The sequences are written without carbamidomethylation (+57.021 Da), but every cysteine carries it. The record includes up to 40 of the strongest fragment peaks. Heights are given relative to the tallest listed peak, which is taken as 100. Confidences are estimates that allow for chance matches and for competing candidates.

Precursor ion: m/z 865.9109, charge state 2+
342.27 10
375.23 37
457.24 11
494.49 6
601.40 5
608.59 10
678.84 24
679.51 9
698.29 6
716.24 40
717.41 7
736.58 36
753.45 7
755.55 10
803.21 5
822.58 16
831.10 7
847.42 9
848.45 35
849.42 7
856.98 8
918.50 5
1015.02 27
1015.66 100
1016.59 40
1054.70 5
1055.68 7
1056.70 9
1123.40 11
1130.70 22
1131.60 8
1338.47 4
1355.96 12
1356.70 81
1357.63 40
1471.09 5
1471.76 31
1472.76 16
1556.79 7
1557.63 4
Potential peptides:
#1 CVDPEDPYFNTLVR(+6) (very high, 99%)
Elemental formula: C70[13C]6H113N19O25S
Precursor error: -0.3 ppm
Intensity explained: 74%
Bond coverage: 9 of 13
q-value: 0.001
Source protein: Exosome complex exonuclease DIS3 (DIS3, Q08162)
Observed mass: 1729.807 Da
Ion assignments:
| m/z | ion |
|---|---|
| 494.49 | y4 |
| 608.59 | y5 +N |
| 755.55 | y6 +F |
| 918.50 | y7 +Y |
| 1015.66 | y8 +P |
| 1130.70 | y9 +D |
| 1356.70 | y11 +PE |
| 678.84 | y11^2 |
| 1471.76 | y12 +D |
| 736.58 | y12^2 |
| 375.23 | b3 +CVD |
| 601.40 | b5 +PE |
| 716.24 | b6 +D |
| 1123.40 | b9 +PYF |
| 1338.47 | b11 +NT |
| 698.29 | b6-H2O |
| 856.98 | p-H2O^2 |
| 717.41 | b6+i |
| 1016.59 | y8+i |
| 1131.60 | y9+i |
| 1357.63 | y11+i |
| 1472.76 | y12+i |

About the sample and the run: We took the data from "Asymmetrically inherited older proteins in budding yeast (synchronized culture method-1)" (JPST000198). The biological source of the sample is Saccharomyces cerevisiae. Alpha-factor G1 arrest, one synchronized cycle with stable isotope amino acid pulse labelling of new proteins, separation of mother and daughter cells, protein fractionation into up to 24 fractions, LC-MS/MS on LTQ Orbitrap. Experimental condition: material: mother cells; treatment: alpha-factor synchronization; time: one cell cycle after G1 release; fraction: fraction 2. Enzyme: trypsin. Mass spectrometer: LTQ Orbitrap. Expect fragment mass errors of up to 0.5 m/z.